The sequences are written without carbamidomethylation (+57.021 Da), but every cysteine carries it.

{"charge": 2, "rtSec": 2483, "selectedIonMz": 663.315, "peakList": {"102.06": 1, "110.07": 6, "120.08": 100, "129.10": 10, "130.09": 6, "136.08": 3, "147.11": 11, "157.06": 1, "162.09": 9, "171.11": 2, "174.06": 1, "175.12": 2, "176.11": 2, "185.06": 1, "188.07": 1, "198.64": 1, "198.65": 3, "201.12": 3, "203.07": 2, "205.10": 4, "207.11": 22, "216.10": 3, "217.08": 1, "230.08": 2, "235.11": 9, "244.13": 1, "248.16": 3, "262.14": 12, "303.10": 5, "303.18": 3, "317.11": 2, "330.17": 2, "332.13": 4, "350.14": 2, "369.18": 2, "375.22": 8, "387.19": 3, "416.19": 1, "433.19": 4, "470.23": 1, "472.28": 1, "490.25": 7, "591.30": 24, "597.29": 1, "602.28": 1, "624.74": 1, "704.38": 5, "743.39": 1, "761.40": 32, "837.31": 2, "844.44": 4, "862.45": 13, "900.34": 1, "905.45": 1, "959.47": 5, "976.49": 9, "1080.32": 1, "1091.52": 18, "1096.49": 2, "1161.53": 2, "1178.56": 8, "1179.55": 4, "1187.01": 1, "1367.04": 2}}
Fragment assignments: imm F 120.08, y7 761.40, y5 591.30, a2 207.11, y10 1091.52, y8 862.45, y2 262.14, y1 147.11, y1-H2O 129.10, b2 235.11, y9 976.49, y11 1178.56, y3 375.22, y4 490.25, y1-NH3 130.09, y9-NH3 959.47, y6 704.38, b3-H2O 332.13, y8-H2O 844.44, int(NT) 216.10, int(GLTD) 387.19, y11-NH3 1161.53, int(DN) 230.08, int(SD) 203.07, b3 350.14, int(GL) 171.11, int(LTD) 330.17, int(SDN) 317.11, y7-H2O 743.39, y2-H2O 244.13, int(SD-H2O) 185.06, int(TD) 217.08
Call: FSDNTGLTDIDK
Assignment confidence: 99%
Modifications: none
Calculated monoisotopic mass: 1324.6147 Da
Backbone bonds with an ion: 11 of 11
Organism: Schistosoma mansoni
Precursor neutral mass: 1324.615 Da

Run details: The sample derives from Schistosoma mansoni. Experimental condition: material: esophageal fragment; time: adult, 45 days after mouse infection. Enzyme used for proteolysis: trypsin.